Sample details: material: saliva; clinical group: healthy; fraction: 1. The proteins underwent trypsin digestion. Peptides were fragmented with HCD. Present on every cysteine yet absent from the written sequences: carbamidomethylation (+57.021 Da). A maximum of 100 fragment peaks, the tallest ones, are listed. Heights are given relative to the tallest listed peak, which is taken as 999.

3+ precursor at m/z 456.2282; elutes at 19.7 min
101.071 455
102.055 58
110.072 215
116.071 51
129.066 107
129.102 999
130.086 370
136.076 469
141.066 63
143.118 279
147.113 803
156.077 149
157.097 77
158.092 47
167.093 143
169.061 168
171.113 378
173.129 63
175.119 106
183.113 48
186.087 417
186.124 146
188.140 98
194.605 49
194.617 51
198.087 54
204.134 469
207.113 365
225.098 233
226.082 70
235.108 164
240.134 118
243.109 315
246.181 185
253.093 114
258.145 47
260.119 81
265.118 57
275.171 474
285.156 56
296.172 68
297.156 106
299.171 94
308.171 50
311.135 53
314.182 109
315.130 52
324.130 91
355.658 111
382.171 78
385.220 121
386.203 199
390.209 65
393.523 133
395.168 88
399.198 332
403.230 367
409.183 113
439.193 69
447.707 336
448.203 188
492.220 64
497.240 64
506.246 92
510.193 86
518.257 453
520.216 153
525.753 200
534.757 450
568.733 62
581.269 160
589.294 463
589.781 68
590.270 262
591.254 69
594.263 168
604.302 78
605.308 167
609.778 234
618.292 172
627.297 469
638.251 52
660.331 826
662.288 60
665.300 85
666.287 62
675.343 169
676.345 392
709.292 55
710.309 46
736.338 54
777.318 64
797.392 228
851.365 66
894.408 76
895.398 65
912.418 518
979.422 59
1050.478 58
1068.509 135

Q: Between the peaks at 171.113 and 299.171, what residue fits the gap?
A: A residue mass of 128.059, that of glutamine (Q), matches the observed gap of 128.058.

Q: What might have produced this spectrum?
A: LGQGVN[Deamidated]HAADQAGK
Conf.: secure, 99%

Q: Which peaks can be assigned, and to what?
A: 129.102 y1-H2O, 660.331 y7, 147.113 y1, 912.418 y9, 275.171 y3, 204.134 y2, 627.297 y13(2+), 589.294 y6, 101.071 imm(Q), 518.257 y5, 534.757 y11(2+), 186.087 internal GQ, 171.113 b2, 130.086 y1-NH3, 403.230 y4, 447.707 y9-H2O(2+), 399.198 y8(2+), 243.109 internal GQG, 143.118 a2, 590.270 y12-NH3(2+), 225.098 internal N[Deamidated]H-CO, 797.392 y8, 110.072 imm(H), 525.753 y11-H2O(2+), 386.203 y4-NH3, 448.203 y9-NH3(2+), 618.292 y13-H2O(2+), 186.124 y2-H2O, 1068.509 y11, 385.220 y4-H2O, 253.093 internal N[Deamidated]H, 409.183 internal GVN[Deamidated]H, 129.066 internal AG, 299.171 b3, 506.246 y10(2+), 324.130 internal N[Deamidated]HA, 395.168 internal N[Deamidated]HAA, 157.097 internal GV, 894.408 y9-H2O, 589.781 y12-H2O(2+), 895.398 y9-NH3, 497.240 y10-H2O(2+), 285.156 internal QGV, 315.130 internal ADQ, 258.145 y3-NH3, 158.092 internal GQ-CO

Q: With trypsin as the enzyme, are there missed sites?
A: No, none.

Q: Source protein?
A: Suprabasin (SBSN, Q6UWP8), residues 494 to 507.